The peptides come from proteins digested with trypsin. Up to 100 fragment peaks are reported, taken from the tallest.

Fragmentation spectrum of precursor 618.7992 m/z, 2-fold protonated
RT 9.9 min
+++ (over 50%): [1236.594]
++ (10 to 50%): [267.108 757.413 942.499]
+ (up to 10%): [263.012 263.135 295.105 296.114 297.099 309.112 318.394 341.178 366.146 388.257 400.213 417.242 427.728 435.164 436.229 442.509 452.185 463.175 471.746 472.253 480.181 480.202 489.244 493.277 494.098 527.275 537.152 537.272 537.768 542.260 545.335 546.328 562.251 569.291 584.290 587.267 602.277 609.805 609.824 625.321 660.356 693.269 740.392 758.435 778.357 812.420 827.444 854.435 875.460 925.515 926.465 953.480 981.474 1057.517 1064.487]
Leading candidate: YMANPDKIER - almost certain
Monoisotopic mass: 1235.5969 Da; Explained intensity: 69%; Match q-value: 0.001; Termini: one end was not made by the enzyme; Stretches of unproven order: I8-R10
Marked peaks: 417.242 = y3, 545.335 = y4, 660.356 = y5, 757.413 = y6, 436.229 = y7++, 942.499 = y8, 471.746 = y8++, 537.272 = y9++, 295.105 = b2, 366.146 = b3, 480.181 = b4, 400.213 = y3-NH3, 740.392 = y6-NH3, 854.435 = y7-NH3, 427.728 = y7-NH3++, 609.805 = parent-H2O++, 1236.594 = parent, 341.178 = int. PDK